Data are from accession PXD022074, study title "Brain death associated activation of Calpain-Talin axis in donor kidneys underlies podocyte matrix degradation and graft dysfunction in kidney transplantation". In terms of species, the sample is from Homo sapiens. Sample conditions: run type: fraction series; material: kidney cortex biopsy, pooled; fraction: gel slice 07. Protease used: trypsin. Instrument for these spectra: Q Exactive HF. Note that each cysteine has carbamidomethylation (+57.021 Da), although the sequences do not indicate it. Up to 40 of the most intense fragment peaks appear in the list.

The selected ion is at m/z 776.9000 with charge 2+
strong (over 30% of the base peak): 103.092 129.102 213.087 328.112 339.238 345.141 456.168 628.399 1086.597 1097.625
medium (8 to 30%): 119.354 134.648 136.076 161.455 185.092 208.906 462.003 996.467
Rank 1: DPDQPADSVPLKATV (90%)
Monoisotopic mass: 1551.7781 Da | Explained intensity: 51% | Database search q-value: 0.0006 | Protein's organism: Homo sapiens | Residues the ladder does not order: D1-P2, P5-V9, P10-V15
Labelled peaks: y6 = 628.399 | b3 = 328.112 | int. PLK = 339.238 | b2 = 213.087 | y11 = 1097.625 | b4 = 456.168 | a2 = 185.092